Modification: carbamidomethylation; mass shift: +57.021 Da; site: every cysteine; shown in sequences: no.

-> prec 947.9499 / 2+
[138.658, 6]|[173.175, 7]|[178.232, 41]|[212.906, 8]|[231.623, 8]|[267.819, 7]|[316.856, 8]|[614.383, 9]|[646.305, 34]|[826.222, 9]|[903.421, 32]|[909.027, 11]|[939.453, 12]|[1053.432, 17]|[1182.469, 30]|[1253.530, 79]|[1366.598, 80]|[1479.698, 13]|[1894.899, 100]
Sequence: KGETIIAEYEDGNHYR - 90%
Error: -0.2 ppm | Explained intensity: 71% | Order not fixed by the main ion series: K1-T4, Y9-D11, G12-R16
Marked peaks: 646.305: y5, 1053.432: y8, 1182.469: y9, 1253.530: y10, 1366.598: y11, 1479.698: y12, 939.453: p-NH3++, 1894.899: p

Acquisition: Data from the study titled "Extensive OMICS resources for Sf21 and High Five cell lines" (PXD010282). Species in the dataset: Spodoptera frugiperda and Trichoplusia ni. The digest was prepared with trypsin. Peaks come from MaxQuant's processed lists, in which most multiply charged fragments are given as 1+.